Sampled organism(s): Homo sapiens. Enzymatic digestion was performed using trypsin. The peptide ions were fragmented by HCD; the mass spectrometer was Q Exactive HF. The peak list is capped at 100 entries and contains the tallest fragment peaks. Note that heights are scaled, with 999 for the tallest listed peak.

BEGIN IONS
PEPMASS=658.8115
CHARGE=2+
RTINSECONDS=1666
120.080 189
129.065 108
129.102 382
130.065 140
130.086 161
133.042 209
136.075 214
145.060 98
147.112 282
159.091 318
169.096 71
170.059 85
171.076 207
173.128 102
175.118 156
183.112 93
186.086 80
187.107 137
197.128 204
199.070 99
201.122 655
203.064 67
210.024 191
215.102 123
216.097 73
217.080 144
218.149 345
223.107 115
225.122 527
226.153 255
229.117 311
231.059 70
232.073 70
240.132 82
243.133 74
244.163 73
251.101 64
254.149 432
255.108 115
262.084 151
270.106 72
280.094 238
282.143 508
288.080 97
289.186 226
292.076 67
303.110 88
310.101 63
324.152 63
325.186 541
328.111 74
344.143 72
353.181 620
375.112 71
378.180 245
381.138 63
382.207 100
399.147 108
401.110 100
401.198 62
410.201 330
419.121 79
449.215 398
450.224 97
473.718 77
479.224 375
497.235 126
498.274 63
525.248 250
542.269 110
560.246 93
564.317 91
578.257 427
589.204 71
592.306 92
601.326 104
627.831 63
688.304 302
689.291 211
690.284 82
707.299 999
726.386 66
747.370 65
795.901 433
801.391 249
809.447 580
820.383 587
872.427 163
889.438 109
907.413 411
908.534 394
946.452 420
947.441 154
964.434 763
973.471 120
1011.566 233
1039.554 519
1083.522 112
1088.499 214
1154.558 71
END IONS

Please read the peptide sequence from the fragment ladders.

The 2+ precursor ion, m/z 658.8115, has neutral mass 1315.608 Da.

Here is the y series, read from the C-terminus and starting from water plus a proton (19.018):
y1 147.112: +128.094 = K
y2 218.149: +71.037 = A
y3 289.186: +71.037 = A
y4 449.215: +160.029 = C(+57.02)
y5 578.257: +129.042 = E
y6 707.299: +129.042 = E
y7 820.383: +113.084 = L/I
y8 907.413: +87.030 = S
y9 964.434: +57.021 = G
Delta (MH+ - last y): 352.18 = a gap, left open

b ladder, read from the N-terminal end, beginning with a proton (1.007):
b? 225.122: +224.115 = a gap, left open
b? 282.143: +57.021 = G
b? 353.181: +71.038 = A
b? 410.201: +57.020 = G
b? 497.235: +87.034 = S

The steps fix [224.115 Da]GAGSLEEC[Carbamidomethyl]AAK, where a mass stands for residues that they leave open. I and L are not distinguished.

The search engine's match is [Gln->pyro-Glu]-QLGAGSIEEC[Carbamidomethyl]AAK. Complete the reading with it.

Gap 224.115 -> [Gln->pyro-Glu]-QL (224.116)
Peptide mass: 1315.608 Da (calculated).

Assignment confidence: firm
Fragment ions:
| m/z | ion |
|---|---|
| 147.112 | y1 |
| 218.149 | y2 |
| 289.186 | y3 |
| 449.215 | y4 |
| 578.257 | y5 |
| 707.299 | y6 |
| 820.383 | y7 |
| 907.413 | y8 |
| 964.434 | y9 |
| 225.122 | b2 |
| 282.143 | b3 |
| 353.181 | b4 |
| 410.201 | b5 |
| 497.235 | b6 |
| 129.102 | y1-H2O |
| 130.086 | y1-NH3 |
| 201.122 | y2-NH3 |
| 560.246 | y5-H2O |
| 689.291 | y6-H2O |
| 473.718 | y9-H2O 2+ |
| 479.224 | b6-H2O |
| 592.306 | b7-H2O |
| 197.128 | a2 |
| 254.149 | a3 |
| 325.186 | a4 |
| 382.207 | a5 |
| 129.065 | int(GA) |
| 145.060 | int(GS) |
| 186.086 | int(GAG) |
| 216.097 | int(AGS) |
| 232.073 | int(C[Carbamidomethyl]A) |
| 243.133 | int(IE) |
| 303.110 | int(C[Carbamidomethyl]AA) |
| 401.110 | int(EEC[Carbamidomethyl]-H2O) |
| 419.121 | int(EEC[Carbamidomethyl]) |
| 133.042 | Imm-C(cam) |